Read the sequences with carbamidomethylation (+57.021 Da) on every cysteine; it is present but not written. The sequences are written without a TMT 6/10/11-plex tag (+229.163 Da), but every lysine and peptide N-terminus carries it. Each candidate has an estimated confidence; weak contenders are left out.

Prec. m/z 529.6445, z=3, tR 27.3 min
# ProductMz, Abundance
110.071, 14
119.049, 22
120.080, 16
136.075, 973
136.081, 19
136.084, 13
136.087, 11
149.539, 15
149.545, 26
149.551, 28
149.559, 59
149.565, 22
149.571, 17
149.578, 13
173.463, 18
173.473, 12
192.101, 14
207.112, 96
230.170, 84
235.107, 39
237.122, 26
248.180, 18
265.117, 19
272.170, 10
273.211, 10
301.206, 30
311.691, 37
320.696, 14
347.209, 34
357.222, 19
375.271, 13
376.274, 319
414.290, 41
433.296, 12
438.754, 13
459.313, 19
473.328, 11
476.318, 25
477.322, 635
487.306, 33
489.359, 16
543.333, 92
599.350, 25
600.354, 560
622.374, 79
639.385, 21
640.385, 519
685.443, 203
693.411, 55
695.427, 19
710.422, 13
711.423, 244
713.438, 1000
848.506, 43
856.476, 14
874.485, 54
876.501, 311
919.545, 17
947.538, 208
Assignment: ALEGLYAYTK
Assignment confidence: confident
Competing matches: none found
PTMs: only the fixed ones; Chemical formula: C69[13C]8H121N13[15N]2O20; Calculated mass: 1585.9121 Da; Precursor mass error: -0.3 ppm; Explained intensity: 91%; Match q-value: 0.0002; Source protein: Importin N-terminal domain-containing protein (CTHT_0036850, G0S7M4); Organism: Chaetomium thermophilum
Fragment ions:
ion	m/z
y1	376.274
y2	477.322
y3	640.385
y3++	320.696
y4	711.423
y5	874.485
b1	301.206
b2	414.290
b3	543.333
b4	600.354
b5	713.438
b6	876.501
b7	947.538
y2-H2O	459.313
y3-H2O	622.374
y3-H2O++	311.691
y4-H2O	693.411
y4-H2O++	347.209
y5-H2O	856.476
b5-H2O	695.427
a1	273.211
a5	685.443
a6	848.506
a7	919.545
int YA-CO	207.112
int YA	235.107
int YT-CO	237.122
int YT	265.117
Imm-Y	136.075
cleaved tag	230.170

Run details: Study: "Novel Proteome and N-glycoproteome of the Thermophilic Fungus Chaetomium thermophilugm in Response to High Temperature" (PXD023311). The biological source of the sample is Thermochaetoides thermophila. Sample conditions: strain: CGMCC 3.17990; material: mycelium; medium: CCM medium; time: 3 days growth; temperature: 30, 50 and 55 °C mixed in one TMT set; fraction: 14. The peptides come from proteins digested with trypsin. Fragment spectra were generated by HCD and measured on Q Exactive Plus.